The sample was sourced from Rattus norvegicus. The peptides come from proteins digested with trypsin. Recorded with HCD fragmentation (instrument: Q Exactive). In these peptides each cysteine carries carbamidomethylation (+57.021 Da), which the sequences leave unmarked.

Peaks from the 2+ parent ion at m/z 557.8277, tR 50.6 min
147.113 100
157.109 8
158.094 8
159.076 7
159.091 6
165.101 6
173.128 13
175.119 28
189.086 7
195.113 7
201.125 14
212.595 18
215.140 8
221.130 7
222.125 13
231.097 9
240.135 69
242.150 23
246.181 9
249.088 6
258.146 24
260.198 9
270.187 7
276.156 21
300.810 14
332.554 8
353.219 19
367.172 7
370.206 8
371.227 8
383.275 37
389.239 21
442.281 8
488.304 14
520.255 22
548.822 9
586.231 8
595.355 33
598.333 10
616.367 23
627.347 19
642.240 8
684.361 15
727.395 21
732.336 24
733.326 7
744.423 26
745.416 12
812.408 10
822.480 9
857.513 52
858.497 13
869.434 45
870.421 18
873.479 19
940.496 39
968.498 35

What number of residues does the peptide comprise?
Residue count: 9.

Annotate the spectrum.
- 147.113: y1
- 240.135: b2-H2O
- 242.150: int. LQ
- 258.146: b2
- 276.156: y2
- 353.219: b3-H2O
- 370.206: int. LQQ
- 371.227: b3
- 389.239: y3
- 488.304: y4
- 548.822: precursor-H2O++
- 616.367: y5
- 627.347: b5
- 727.395: y6-NH3
- 744.423: y6
- 822.480: b7-NH3
- 857.513: y7

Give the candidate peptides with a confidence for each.
EKLQQVLEK - almost certain

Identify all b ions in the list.
b2, b3 and b5.

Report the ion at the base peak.
mz=147.113; ion=y1; description=the last residue (K), charge 1+